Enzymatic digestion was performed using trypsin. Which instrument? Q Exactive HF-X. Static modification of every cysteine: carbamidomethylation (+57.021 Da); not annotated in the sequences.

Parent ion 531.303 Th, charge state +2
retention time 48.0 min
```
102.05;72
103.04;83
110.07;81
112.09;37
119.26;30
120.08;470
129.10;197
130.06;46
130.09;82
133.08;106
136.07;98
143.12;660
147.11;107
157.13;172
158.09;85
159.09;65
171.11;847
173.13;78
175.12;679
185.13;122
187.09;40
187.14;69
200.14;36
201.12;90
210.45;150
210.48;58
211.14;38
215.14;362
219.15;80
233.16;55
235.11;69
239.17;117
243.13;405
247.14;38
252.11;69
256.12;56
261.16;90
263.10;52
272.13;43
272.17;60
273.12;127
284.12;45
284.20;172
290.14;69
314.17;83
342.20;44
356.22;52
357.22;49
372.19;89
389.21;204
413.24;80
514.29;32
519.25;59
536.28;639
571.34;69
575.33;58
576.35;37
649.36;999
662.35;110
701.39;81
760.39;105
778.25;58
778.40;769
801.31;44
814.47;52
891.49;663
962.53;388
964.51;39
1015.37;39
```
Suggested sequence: VALELFVDR
Probability: 99%
PTMs: none
Elemental formula: C49H80N12O14
Calculated monoisotopic mass: 1060.5917 Da
Intensity explained: 77%
Bond coverage: 8 of 8
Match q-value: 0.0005
Peak labels:
| m/z | ion |
|---|---|
| 102.05 | imm. E |
| 112.09 | imm. R-17 |
| 120.08 | imm. F |
| 143.12 | a2 |
| 157.13 | int. AL-28 |
| 158.09 | y1-17 |
| 171.11 | b2 |
| 175.12 | y1 |
| 185.13 | int. AL |
| 215.14 | int. LE-28 |
| 219.15 | int. FV-28 |
| 233.16 | int. LF-28 |
| 243.13 | int. LE |
| 247.14 | int. FV |
| 261.16 | int. LF |
| 272.13 | y2-18 |
| 273.12 | y2-17 |
| 284.20 | b3 |
| 290.14 | y2 |
| 314.17 | int. ALE |
| 356.22 | int. LEL |
| 372.19 | y3-17 |
| 389.21 | y3 |
| 413.24 | b4 |
| 519.25 | y4-17 |
| 536.28 | y4 |
| 649.36 | y5 |
| 760.39 | y6-18 |
| 778.40 | y6 |
| 891.49 | y7 |
| 962.53 | y8 |